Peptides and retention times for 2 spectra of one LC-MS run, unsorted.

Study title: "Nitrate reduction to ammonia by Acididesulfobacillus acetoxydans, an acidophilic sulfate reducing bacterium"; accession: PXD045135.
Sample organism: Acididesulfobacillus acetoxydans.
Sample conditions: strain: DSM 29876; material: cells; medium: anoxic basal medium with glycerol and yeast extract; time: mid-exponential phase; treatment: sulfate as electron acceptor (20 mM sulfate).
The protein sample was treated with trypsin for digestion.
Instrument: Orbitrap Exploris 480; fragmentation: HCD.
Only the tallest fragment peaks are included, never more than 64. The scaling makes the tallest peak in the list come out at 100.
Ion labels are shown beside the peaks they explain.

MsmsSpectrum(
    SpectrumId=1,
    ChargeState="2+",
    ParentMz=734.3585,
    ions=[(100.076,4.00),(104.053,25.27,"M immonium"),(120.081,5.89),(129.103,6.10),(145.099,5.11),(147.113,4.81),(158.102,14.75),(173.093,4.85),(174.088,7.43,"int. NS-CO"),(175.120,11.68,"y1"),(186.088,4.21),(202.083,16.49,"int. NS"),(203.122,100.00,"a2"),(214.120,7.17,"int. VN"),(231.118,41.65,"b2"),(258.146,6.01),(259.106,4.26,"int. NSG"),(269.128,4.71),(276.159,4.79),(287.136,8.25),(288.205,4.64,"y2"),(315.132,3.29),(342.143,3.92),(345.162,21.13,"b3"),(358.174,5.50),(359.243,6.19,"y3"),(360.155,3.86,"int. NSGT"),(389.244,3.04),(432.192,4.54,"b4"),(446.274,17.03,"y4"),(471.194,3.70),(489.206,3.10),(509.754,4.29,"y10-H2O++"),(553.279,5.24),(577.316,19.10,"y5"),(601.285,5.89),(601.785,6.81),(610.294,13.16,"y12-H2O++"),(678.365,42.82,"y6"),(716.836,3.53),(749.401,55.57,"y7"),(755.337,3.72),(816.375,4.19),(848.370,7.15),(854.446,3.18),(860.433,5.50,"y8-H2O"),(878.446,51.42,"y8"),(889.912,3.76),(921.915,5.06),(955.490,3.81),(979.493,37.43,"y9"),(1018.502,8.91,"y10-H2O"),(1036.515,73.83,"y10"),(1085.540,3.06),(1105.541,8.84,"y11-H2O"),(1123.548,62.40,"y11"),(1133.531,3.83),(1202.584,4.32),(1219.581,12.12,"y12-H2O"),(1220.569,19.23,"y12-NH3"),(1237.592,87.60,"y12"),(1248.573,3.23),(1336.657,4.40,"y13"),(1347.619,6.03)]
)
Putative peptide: MVNSGTEATMSALR, probability 99%
Probably co-isolated: ATNAFGENYM(ox)ETHNDVLEK/3 at m/z 733.67, with 147.113 = y1; 173.093 = b2; 276.159 = y2; 287.136 = b3; 358.174 = b4; 389.244 = y3; 854.446 = y7; 955.490 = y8
RT (min): 18.9

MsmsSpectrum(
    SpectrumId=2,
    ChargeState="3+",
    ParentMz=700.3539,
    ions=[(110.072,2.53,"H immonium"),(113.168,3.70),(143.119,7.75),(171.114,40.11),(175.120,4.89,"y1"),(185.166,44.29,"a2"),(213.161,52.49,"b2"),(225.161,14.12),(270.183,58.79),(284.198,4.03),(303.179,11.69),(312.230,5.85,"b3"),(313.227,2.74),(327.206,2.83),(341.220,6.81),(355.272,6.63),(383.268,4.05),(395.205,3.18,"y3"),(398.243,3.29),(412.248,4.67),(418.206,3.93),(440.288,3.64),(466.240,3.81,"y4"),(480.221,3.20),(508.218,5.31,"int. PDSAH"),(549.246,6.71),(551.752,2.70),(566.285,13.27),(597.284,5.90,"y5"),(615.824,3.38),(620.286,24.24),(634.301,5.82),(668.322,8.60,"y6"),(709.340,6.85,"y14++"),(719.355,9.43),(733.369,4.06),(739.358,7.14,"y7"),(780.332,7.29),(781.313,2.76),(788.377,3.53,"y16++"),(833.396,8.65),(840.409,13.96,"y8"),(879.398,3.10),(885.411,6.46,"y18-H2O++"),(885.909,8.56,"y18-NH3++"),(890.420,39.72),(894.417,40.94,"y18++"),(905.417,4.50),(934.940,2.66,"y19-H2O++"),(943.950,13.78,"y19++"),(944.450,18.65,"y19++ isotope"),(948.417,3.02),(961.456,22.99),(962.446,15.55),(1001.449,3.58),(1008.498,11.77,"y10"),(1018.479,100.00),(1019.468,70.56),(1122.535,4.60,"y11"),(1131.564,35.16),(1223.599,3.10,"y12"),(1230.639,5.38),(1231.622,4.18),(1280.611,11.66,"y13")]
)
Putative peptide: VIVPDSAHGTNPATAAMAGYR, probability 99%
Probably co-isolated: VAVLGAGNVAMDGAR/2 at m/z 700.87, with 171.114 = b2; 270.183 = b3; 303.179 = y3; 383.268 = b4; 418.206 = y4; 440.288 = b5; 549.246 = y5; 620.286 = y6; 719.355 = y7; 833.396 = y8; 890.420 = y9; 961.456 = y10; 1018.479 = y11; 1131.564 = y12; 1230.639 = y13
RT (min): 21.9